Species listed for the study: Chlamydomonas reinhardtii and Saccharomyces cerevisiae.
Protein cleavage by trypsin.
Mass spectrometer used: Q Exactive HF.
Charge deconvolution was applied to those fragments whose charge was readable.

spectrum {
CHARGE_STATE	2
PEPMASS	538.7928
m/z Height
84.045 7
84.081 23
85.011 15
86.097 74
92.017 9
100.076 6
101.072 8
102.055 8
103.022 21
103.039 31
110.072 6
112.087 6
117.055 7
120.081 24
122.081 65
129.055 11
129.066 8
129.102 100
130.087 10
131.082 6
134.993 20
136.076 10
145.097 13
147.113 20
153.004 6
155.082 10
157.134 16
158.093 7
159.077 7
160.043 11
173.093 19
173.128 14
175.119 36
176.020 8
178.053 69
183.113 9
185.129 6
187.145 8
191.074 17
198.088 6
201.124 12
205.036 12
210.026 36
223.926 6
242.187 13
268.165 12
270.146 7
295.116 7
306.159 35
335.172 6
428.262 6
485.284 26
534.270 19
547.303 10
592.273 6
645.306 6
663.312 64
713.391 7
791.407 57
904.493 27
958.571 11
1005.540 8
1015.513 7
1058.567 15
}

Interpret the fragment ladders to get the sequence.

Precursor: m/z 538.7928; charge: 2+; neutral mass: 1075.571 Da.

y ions read from the C-terminal end; the starting point is water plus a proton (19.018):
y1 175.119: +156.101 = R
y2 306.159: +131.040 = M
y4 534.270: +228.111 = possibly D + L/I, or E + V, or M + P
y5 663.312: +129.042 = E
y6 791.407: +128.095 = K
y7 904.493: +113.086 = L/I
y8 1005.540: +101.047 = T
Last y ion to whole peptide (MH+): 71.04 = A

These singly charged ions give only part of the sequence: ATLKE{228.111}MR. L is written for L/I.

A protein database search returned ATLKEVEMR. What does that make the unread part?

VE accounts for the 228.111 gap (calc. 228.111).
Whole peptide: calculated 1075.570 Da, measured 1075.571.

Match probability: 0.99
Fragment ions: 86.097 [L/I immonium], 663.312 [y5], 791.407 [y6], 175.119 [y1], 306.159 [y2], 904.493 [y7], 84.081 [K-17 immonium], 534.270 [y4], 173.093 [b2], 145.097 [a2], 268.165 [b3-18], 155.082 [b2-18], 102.055 [E immonium], 1005.540 [y8], 158.093 [y1-17], 84.045 [E-18 immonium], 645.306 [y5-18], 112.087 [R-17 immonium]